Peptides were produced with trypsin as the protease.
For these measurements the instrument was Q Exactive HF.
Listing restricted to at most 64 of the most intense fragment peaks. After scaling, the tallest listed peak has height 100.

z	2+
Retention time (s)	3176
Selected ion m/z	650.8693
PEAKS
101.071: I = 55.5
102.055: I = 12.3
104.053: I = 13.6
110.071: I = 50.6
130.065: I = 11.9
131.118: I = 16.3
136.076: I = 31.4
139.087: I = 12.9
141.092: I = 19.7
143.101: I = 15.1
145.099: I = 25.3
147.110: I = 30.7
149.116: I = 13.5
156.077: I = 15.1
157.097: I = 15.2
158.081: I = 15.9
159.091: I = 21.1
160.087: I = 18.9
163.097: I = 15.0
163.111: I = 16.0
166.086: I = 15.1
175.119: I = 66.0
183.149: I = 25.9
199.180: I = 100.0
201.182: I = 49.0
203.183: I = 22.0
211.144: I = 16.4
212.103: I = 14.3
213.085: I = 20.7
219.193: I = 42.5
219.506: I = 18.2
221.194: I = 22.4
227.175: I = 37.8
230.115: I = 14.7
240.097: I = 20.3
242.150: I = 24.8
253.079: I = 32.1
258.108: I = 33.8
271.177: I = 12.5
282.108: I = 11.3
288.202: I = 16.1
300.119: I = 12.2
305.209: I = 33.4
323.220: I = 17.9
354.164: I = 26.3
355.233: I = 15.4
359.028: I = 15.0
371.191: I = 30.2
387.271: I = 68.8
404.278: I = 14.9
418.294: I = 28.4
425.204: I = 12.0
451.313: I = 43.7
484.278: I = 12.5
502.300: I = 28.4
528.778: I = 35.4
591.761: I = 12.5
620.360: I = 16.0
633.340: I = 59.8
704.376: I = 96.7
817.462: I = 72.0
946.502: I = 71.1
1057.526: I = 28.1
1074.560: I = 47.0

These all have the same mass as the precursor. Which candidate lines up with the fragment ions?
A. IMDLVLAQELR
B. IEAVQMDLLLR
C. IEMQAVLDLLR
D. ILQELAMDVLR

Answer: D

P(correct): 99%
Fragment matches: {"101.071": "immonium Q", "102.055": "immonium E", "104.053": "immonium M", "175.119": "y1", "199.180": "a2", "227.175": "b2", "230.115": "int. QE-CO", "240.097": "int. QE-H2O", "242.150": "int. LQ", "258.108": "int. QE", "271.177": "y2-NH3", "288.202": "y2", "355.233": "b3", "371.191": "int. LQE", "387.271": "y3", "484.278": "b4", "502.300": "y4", "528.778": "y9-H2O^2+", "633.340": "y5", "704.376": "y6", "817.462": "y7", "946.502": "y8", "1057.526": "y9-NH3", "1074.560": "y9"}